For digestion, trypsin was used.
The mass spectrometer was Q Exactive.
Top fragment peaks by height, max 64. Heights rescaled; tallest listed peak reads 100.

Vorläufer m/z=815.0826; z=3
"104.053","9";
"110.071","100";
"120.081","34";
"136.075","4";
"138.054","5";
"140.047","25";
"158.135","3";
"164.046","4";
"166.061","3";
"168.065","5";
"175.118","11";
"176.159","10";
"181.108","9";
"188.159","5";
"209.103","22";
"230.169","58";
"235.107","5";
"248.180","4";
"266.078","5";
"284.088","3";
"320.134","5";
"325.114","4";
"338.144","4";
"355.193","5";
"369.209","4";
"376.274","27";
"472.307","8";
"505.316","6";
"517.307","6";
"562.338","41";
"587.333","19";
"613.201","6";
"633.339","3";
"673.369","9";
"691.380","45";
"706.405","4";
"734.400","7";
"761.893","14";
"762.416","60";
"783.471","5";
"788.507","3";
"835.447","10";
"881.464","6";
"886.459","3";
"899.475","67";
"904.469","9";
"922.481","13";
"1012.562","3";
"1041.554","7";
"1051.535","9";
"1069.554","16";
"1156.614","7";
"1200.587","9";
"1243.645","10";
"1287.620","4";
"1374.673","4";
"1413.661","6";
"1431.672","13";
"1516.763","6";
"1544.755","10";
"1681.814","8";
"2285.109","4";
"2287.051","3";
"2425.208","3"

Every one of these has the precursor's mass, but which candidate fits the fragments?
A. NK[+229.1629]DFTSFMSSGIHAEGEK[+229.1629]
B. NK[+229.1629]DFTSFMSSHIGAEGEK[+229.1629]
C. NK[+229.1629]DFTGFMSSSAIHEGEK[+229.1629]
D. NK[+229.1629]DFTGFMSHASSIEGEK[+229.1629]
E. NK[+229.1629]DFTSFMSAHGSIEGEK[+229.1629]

A, NK[+229.1629]DFTSFMSSGIHAEGEK[+229.1629].

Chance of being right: 0.98
Peak labels:
y1	376.274
y2	505.316
y3	562.338
y4	691.380
y5	762.416
y6	899.475
y7	1012.562
y9	1156.614
y10	1243.645
b2	472.307
b3	587.333
b4	734.400
b5	835.447
b6	922.481
b7	1069.554
b8	1200.587
b9	1287.620
b11	1431.672
b12	1544.755
b13	1681.814
y4-H2O	673.369
y6-H2O	881.464
b6-H2O	904.469
b7-H2O	1051.535
b11-H2O	1413.661
a4	706.405
a7	1041.554
a12	1516.763
HA-CO internal	181.108
HA internal	209.103
SF internal	235.107
HAE-H2O internal	320.134
HAE internal	338.144
imm. M	104.053
imm. H	110.071
imm. F	120.081
whole tag	230.169